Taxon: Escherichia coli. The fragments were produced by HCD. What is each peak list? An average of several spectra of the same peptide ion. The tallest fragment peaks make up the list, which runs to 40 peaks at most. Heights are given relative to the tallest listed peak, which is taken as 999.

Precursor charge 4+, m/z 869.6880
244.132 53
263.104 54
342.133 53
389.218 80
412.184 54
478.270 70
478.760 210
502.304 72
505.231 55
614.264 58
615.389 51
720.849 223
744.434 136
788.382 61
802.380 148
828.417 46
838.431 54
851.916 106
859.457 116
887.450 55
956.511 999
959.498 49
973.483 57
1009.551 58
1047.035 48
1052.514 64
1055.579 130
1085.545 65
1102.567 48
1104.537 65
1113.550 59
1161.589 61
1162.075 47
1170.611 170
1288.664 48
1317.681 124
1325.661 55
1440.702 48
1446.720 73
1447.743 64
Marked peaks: 956.511 is b9; 478.760 is b9(2+); 1170.611 is y10; 744.434 is y6; 1055.579 is y9; 1317.681 is y11; 859.457 is y7; 389.218 is y3; 1446.720 is y12; 502.304 is y4; 1085.545 is b10; 1447.743 is y12 isotope; 614.264 is int(PQADAM); 505.231 is int(LEFD); 263.104 is int(FD); 412.184 is int(PQAD); 342.133 is int(PDE); 615.389 is y5; 1440.702 is b14; 828.417 is b8
First choice: TIPQADAMKEAGINVDYVLEFDVPDELIVDR
Confidence: 0.90
Chemical formula: C154H243N37O52S; Matched intensity: 65%; Bond coverage: 13 of 30; Source protein: Adenylate kinase (adk, P69441); Protein positions: 89-119; Species: Escherichia coli